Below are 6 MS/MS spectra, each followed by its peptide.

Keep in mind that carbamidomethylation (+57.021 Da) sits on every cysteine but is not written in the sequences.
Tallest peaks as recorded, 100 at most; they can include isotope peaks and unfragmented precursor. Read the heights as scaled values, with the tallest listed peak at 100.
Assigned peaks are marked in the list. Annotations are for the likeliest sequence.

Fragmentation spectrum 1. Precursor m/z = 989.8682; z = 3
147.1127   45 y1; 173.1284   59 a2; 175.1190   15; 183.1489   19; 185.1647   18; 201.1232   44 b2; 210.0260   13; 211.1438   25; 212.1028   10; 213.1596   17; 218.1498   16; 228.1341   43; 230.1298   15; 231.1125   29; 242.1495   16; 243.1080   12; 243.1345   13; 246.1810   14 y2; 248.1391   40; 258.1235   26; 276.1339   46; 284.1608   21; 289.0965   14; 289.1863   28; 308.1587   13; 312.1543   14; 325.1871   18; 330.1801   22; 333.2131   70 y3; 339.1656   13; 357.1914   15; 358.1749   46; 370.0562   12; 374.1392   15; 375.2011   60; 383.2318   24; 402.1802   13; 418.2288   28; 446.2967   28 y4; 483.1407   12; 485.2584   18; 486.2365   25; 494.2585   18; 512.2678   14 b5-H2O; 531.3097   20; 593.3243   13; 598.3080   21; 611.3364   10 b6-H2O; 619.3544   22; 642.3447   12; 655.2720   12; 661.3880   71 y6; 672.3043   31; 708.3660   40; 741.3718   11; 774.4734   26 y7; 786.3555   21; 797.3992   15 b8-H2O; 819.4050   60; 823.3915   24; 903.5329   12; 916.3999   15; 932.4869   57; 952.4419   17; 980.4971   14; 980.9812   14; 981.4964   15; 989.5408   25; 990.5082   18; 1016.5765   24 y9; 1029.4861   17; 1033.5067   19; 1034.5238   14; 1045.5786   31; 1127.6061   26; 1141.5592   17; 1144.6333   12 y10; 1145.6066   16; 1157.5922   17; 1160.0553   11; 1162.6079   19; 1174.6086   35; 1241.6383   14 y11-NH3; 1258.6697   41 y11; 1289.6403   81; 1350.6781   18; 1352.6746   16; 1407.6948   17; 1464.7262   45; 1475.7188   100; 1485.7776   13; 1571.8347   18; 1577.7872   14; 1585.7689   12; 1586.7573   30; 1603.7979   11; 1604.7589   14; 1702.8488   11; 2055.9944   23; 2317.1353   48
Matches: {"SILDTVGELQAIELNLNQNQISQISVK": "90%"}
PTMs: none
Mass error: -3.3 ppm
Intensity explained: 20%
Bonds covered: 10 of 26
Species: Cricetulus griseus
Order not shown by the fragments: S1-I2, L3-L16, N19-Q20, S22-Q23

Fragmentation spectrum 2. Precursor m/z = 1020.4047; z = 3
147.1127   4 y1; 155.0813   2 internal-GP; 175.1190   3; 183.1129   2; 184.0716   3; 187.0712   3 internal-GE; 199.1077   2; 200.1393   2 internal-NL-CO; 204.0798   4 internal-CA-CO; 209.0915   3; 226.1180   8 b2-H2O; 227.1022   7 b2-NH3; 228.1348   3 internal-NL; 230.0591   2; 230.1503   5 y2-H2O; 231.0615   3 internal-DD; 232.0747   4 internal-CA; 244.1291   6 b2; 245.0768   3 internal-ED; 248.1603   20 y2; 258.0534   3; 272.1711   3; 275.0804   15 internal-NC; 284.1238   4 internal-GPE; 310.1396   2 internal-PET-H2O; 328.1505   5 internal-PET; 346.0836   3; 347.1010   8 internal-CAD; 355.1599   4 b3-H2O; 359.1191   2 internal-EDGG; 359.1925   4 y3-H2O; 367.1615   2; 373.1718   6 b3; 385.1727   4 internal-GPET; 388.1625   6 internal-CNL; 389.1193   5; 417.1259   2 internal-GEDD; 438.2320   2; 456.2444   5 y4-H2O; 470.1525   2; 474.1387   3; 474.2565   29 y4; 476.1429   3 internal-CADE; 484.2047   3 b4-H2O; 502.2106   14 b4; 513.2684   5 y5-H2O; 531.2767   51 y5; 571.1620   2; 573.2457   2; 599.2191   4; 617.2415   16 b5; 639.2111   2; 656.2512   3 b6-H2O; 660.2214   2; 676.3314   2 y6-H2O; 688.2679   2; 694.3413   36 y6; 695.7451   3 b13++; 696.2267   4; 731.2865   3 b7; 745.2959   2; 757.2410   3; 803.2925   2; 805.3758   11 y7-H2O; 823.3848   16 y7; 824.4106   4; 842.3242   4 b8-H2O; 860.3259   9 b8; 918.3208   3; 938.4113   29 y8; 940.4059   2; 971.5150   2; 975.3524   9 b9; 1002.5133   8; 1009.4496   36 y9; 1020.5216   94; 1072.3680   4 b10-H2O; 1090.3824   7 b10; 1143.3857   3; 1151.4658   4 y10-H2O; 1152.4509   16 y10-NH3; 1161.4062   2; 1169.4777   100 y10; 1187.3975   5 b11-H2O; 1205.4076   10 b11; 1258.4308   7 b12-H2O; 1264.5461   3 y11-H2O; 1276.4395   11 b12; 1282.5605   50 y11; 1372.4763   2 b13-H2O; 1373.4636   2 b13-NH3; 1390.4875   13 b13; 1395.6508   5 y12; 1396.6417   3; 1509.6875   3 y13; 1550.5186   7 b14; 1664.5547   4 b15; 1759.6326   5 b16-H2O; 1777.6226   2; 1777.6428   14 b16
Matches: {"DKEEDGGEDDDANCNLICADEYGPETK": "99%"}
PTMs: only the fixed ones
Mass error: -0.2 ppm
Intensity explained: 79%
Bonds covered: 23 of 26
Order not shown by the fragments: D1-K2, P24-E25

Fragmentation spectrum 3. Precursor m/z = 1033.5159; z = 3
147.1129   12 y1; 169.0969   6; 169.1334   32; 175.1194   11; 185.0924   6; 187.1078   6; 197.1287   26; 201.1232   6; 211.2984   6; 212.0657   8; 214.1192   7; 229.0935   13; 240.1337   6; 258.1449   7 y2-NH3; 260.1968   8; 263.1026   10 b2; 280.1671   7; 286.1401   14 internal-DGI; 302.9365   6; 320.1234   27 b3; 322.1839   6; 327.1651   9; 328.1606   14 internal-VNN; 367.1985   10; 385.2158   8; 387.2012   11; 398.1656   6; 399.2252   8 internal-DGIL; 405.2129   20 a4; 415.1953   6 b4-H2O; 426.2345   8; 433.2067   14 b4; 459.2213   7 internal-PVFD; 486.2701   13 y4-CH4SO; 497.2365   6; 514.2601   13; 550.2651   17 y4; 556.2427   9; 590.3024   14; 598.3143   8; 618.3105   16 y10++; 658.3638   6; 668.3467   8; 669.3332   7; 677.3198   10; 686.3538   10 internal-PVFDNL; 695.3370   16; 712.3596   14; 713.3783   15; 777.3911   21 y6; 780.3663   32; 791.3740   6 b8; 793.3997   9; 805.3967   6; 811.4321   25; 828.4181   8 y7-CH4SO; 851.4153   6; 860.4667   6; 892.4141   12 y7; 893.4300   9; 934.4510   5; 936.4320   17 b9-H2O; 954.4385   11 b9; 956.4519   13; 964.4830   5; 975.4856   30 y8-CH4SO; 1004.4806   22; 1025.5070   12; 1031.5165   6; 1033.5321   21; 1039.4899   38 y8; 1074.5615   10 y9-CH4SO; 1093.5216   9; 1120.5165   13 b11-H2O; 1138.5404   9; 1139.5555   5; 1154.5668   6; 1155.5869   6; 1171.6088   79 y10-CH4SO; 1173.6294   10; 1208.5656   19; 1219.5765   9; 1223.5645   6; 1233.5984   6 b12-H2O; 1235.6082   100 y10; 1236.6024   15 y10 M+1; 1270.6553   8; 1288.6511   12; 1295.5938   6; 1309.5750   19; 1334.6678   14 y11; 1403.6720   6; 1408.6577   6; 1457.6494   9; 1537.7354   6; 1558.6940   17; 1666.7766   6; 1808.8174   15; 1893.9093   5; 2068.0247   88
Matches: {"FDGILGMGYPSISVNNVVPVFDNLM[Oxidation]QQK": "99%"}
PTMs: oxidation on M25
Mass error: +0.2 ppm
Intensity explained: 42%
Bonds covered: 12 of 27
Species: Cricetulus griseus
Order not shown by the fragments: F1-D2, L5-G8, P10-V17, P19-V20, N23-L24, M25-Q27

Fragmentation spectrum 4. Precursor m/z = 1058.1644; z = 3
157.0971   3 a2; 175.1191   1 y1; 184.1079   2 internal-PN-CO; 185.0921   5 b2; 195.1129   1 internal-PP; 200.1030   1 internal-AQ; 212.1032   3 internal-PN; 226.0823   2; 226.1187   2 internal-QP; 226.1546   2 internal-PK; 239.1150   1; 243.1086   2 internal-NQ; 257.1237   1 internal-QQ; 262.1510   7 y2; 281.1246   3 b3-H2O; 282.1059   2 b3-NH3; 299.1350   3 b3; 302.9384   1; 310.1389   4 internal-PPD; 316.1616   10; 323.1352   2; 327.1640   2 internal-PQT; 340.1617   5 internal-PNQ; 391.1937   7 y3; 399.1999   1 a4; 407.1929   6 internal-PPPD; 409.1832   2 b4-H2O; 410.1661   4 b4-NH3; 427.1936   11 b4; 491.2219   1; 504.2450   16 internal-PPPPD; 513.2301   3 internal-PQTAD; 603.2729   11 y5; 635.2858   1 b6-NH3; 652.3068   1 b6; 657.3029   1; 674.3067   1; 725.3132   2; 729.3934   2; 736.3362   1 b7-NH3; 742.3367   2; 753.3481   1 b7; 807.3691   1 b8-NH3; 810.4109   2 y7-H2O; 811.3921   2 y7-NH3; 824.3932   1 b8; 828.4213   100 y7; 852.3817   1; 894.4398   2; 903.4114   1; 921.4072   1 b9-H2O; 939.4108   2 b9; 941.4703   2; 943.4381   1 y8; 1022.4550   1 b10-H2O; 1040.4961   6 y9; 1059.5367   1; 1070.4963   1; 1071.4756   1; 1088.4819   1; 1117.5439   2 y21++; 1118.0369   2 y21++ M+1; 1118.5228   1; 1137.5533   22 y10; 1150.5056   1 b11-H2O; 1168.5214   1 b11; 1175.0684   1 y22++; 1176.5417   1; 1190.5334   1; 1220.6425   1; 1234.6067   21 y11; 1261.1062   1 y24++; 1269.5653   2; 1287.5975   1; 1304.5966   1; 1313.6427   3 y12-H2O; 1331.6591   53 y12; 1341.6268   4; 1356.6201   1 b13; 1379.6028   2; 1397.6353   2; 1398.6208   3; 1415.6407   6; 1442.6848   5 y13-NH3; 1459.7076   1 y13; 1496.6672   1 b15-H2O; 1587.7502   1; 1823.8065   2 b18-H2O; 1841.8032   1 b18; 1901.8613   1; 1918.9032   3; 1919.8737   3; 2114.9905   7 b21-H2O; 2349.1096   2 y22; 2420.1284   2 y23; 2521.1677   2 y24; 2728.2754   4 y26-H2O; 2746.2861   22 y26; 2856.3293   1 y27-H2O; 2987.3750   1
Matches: {"SPNQPQTADTQSTGTAQQPPPPDPKPDESR": "99%"}
PTMs: none
Mass error: +0.3 ppm
Intensity explained: 85%
Bonds covered: 20 of 29
Order not shown by the fragments: S1-P2, P5-Q6, T10-Q11, S12-T13, G14-Q17, P24-K25, P26-D27

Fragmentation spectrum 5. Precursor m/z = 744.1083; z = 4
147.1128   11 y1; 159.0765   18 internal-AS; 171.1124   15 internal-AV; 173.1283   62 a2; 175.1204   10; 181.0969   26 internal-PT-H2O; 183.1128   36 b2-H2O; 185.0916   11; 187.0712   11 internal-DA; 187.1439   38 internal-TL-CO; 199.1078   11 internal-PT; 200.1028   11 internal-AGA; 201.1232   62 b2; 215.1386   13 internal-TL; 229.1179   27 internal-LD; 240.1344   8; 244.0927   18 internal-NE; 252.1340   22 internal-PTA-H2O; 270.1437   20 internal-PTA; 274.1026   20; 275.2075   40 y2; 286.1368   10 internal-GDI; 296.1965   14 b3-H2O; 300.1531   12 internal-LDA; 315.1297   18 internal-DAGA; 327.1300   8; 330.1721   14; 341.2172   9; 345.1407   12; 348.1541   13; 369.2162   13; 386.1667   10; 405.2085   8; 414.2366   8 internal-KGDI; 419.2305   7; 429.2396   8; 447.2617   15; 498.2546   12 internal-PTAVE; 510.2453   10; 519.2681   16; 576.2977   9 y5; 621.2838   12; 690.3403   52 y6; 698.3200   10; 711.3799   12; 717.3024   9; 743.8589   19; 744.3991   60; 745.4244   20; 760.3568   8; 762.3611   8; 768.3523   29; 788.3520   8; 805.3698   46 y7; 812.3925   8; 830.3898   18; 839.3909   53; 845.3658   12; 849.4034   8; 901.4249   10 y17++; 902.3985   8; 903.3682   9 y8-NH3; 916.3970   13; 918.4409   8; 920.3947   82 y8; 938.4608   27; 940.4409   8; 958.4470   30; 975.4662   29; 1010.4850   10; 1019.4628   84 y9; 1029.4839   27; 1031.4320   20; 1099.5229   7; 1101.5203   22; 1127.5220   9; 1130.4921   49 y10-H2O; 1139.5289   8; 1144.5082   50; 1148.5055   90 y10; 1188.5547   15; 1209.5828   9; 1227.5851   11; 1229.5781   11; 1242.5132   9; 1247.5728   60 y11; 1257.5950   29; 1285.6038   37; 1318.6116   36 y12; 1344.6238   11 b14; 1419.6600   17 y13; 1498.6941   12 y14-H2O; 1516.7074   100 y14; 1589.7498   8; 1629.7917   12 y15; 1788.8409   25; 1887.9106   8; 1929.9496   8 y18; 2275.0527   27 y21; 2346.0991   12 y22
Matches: {"VTLDAGAASEEKGDIPTAVEVDDNEGDKK": "99%"}
PTMs: none
Mass error: -1.9 ppm
Intensity explained: 57%
Bonds covered: 18 of 28
Species: Cricetulus griseus
Order not shown by the fragments: V1-T2, L3-A7, S9-E11, G13-D14, E25-D27

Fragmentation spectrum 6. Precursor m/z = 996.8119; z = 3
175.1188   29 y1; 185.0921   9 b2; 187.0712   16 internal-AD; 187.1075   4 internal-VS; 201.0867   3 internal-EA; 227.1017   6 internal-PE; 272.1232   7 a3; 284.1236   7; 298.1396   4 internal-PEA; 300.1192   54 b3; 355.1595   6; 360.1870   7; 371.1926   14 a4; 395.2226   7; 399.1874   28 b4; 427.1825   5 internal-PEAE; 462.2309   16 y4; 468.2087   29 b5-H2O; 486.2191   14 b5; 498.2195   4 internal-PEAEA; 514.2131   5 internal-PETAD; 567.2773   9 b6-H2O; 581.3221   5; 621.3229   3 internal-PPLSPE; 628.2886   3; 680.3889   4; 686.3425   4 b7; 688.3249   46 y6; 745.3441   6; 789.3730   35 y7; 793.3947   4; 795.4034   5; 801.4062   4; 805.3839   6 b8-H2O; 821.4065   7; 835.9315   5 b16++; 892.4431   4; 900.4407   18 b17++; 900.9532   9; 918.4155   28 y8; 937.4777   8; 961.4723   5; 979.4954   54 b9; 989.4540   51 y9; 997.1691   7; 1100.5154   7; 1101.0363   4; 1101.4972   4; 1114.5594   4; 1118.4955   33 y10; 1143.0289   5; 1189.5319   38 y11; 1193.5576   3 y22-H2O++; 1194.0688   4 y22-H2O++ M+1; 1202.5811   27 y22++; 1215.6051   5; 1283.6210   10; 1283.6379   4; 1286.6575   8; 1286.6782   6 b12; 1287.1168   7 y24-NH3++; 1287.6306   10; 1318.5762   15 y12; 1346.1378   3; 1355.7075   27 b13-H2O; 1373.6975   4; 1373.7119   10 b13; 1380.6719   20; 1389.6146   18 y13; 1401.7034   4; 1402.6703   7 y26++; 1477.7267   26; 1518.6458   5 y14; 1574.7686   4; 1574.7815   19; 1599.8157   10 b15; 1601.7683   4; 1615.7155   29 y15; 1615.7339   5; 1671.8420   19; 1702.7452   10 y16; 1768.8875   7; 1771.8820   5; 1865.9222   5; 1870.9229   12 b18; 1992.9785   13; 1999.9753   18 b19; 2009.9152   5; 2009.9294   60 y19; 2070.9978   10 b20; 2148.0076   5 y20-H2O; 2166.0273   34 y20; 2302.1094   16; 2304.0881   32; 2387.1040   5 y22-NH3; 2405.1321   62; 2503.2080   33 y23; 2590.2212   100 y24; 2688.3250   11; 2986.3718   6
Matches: {"[Acetyl]-AADVSVTHRPPLSPEAEAEAETPETADR": "99%"}
PTMs: acetylation on the N-terminus
Mass error: +1.0 ppm
Intensity explained: 71%
Bonds covered: 21 of 27
Order not shown by the fragments: A1-A2, P10-L12, P23-E24, T25-D27

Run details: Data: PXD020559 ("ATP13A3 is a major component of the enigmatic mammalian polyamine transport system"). Sample source (organism): Cricetulus griseus. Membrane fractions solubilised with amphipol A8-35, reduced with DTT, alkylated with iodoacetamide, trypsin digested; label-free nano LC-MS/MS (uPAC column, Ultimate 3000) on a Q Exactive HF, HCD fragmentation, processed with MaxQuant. The proteins were cleaved with trypsin. Spectra from Q Exactive HF. Where isotope peaks gave a fragment's charge, it was converted to its singly charged m/z.